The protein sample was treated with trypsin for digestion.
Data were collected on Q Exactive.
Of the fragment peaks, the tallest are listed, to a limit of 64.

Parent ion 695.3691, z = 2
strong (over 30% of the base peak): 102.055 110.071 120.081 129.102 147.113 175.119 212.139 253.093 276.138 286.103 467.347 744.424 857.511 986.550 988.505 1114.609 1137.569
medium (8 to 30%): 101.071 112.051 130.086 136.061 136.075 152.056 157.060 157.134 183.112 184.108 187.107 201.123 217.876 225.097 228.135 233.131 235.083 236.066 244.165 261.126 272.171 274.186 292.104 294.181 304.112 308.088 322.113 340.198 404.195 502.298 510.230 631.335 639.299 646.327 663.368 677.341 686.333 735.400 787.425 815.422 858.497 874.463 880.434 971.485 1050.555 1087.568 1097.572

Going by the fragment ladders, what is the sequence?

The precursor at m/z 695.3691 with charge 2+ has a neutral mass of 1388.724 Da.

With water plus a proton (19.018) as the starting point, the y ladder from the C-terminus reads:
y1 175.119: +156.101 = R
y2 274.186: +99.067 = V
y4 502.298: +228.112 = a gap that may be D + L/I, or E + V, or M + P (this step gives no order)
y5 631.335: +129.037 = E
y6 744.424: +113.089 = L/I
y7 857.511: +113.087 = L/I
y8 986.550: +129.039 = E
y9 1114.609: +128.059 = Q
The whole peptide (MH+) lies 275.12 above the last y ion, matching a gap that may be F + Q, or K + M(+15.99) (this step gives no order)

b series, N-terminal residue first, counted from a proton (1.007):
b2 276.138: +275.131 = a gap that may be F + Q, or K + M(+15.99) (this step gives no order)
b3 404.195: +128.057 = Q
b5 646.327: +242.132 = a gap that may be E + L/I, or K + N (this step gives no order)

Combined: [275.131]QELLE[228.112]VR. These steps give only the mass of each gap. Mass does not tell L from I, so L stands for either.

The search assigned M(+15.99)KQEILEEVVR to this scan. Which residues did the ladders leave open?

- M(+15.99)K: calculated 275.130, observed 275.131
- EV: calculated 228.111, observed 228.112
The whole peptide comes to 1388.733 Da, against 1388.724 measured.

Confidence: 90%
Matched peaks: y1 (175.119) | y2 (274.186) | y4 (502.298) | y5 (631.335) | y6 (744.424) | y7 (857.511) | y8 (986.550) | y9 (1114.609) | b2 (276.138) | b3 (404.195) | b5 (646.327) | b2-CH4SO (212.139) | b3-CH4SO (340.198) | Q immonium (101.071) | E immonium (102.055)